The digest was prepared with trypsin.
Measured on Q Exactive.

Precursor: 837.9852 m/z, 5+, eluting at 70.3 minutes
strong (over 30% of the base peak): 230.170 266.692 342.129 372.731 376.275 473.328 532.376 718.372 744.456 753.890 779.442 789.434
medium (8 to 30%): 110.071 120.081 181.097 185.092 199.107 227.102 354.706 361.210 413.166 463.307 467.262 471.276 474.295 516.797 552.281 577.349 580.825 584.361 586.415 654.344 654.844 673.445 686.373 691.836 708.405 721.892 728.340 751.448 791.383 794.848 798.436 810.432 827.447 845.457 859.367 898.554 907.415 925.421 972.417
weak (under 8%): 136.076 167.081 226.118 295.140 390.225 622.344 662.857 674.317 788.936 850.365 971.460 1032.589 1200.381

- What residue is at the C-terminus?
  That is arginine (R).

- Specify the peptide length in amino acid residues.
  Residue count: 33.

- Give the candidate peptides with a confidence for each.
  [TMT6plex]-MLPHAPGVQM[Oxidation]QAIPEDAIPEES[Phospho]GDEDEDDPDK[TMT6plex]R (confidence 0.99)

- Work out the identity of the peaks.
  110.071 is Imm-H | 199.107 is PE-CO internal | 226.118 is APG internal | 227.102 is PE internal | 230.170 is cleaved tag | 266.692 is y2++ | 342.129 is PED internal | 354.706 is b4++ | 361.210 is b1 | 372.731 is y4++ | 390.225 is b5++ | 413.166 is PEDA internal | 467.262 is b7++ | 474.295 is b2 | 516.797 is b8++ | 532.376 is y2 | 552.281 is y7++ | 580.825 is b9++ | 654.344 is b10++ | 654.844 is b10++ 13C | 674.317 is y9++ | 708.405 is b4 | 718.372 is b11++ | 744.456 is y4 | 751.448 is a5 | 753.890 is b12++ | 779.442 is b5 | 794.848 is y12-H3PO4++ | 810.432 is b13++ | 859.367 is y13-H3PO4++ | 972.417 is y15-H3PO4++ | 1032.589 is b8

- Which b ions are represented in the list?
  b1, b2, b4, b5, b7, b8, b9, b10, b11, b12 and b13.